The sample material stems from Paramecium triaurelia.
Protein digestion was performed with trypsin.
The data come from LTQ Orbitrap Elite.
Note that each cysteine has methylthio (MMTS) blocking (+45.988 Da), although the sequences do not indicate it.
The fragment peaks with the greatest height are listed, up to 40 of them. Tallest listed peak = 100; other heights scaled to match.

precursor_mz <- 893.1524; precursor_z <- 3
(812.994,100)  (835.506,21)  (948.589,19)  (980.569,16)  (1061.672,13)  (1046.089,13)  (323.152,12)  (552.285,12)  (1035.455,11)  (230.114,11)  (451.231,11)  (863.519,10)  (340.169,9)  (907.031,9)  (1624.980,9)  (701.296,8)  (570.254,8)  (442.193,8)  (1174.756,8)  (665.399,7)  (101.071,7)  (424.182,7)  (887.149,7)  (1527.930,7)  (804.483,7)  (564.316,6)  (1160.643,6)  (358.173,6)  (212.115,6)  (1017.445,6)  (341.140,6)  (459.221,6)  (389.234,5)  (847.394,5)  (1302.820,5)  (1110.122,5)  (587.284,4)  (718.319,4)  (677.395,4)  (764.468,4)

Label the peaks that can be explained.
a1: 101.07
b2: 230.11
b3: 358.17
b4-NH3: 442.19
internal PPQQ: 451.23
b4: 459.22
internal PPQQL: 564.32
b5-NH3: 570.25
b5: 587.28
y5: 665.40
internal PPQQLI: 677.40
b6-NH3: 701.30
b6: 718.32
y13^2+: 764.47
y14-NH3^2+: 804.48
y14^2+: 812.99
y7: 835.51
y15^2+: 863.52
p-H2O^3+: 887.15
y16^2+: 907.03
y8: 948.59
y17^2+: 980.57
b9-H2O: 1035.46
y18^2+: 1046.09
y9: 1061.67
y19^2+: 1110.12
y20^2+: 1160.64
y10: 1174.76
y11: 1302.82
y13: 1527.93
y14: 1624.98

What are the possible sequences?
QTQTQMFSTPPQQLILGIIYNKK (99%)

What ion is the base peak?
m/z 812.994 is labelled y14^2+, which refers to the last 14 residues (PPQQLILGIIYNKK), charge 2+.

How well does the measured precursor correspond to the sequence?
The error is +1.7 ppm, given a calculated m/z of 893.1509.

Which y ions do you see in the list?
y5, y7, y8, y9, y10, y11, y13, y14, y15, y16, y17, y18, y19 and y20.